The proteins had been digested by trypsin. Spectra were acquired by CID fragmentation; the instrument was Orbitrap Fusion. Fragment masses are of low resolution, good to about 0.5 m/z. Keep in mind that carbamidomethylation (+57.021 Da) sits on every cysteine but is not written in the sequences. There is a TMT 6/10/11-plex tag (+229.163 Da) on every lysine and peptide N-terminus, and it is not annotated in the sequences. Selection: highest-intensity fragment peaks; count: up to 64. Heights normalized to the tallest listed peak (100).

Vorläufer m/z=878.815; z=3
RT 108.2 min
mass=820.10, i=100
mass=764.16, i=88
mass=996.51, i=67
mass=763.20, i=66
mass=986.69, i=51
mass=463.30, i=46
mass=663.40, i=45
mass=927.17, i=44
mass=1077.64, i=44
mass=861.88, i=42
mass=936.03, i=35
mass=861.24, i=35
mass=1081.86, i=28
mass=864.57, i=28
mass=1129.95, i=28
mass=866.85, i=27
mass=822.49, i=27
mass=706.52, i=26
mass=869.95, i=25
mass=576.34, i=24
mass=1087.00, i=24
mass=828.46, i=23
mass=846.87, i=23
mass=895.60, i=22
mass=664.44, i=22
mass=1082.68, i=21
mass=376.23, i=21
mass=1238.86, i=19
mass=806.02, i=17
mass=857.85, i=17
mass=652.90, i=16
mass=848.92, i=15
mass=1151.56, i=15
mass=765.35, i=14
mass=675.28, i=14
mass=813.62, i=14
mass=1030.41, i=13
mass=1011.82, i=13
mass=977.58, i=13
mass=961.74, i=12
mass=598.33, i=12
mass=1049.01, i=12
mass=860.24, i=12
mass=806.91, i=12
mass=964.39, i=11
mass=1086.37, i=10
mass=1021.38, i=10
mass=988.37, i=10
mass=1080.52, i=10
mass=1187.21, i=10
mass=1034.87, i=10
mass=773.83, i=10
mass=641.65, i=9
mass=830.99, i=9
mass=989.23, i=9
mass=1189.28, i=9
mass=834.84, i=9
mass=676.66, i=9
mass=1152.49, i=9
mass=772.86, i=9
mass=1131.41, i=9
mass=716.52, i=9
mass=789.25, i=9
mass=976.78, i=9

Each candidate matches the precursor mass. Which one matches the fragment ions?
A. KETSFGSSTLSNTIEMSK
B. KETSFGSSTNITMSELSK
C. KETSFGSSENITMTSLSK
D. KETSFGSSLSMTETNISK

The answer is C. Matched b and y ions stand at 10 for A, 12 for B, 19 for C and 14 for D.

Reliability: firm, 99%
Fragment matches:
376.23  y1
463.30  y2
576.34  y3
598.33  b7²⁺
663.40  y4
664.44  y4+i
706.52  b9²⁺
716.52  b2
764.16  y12²⁺
820.10  b11²⁺
895.60  y6
927.17  b13-H2O²⁺
936.03  b13²⁺
977.58  b14-H2O²⁺
986.69  b14²⁺
996.51  y7
1077.64  b16-H2O²⁺
1087.00  b16²⁺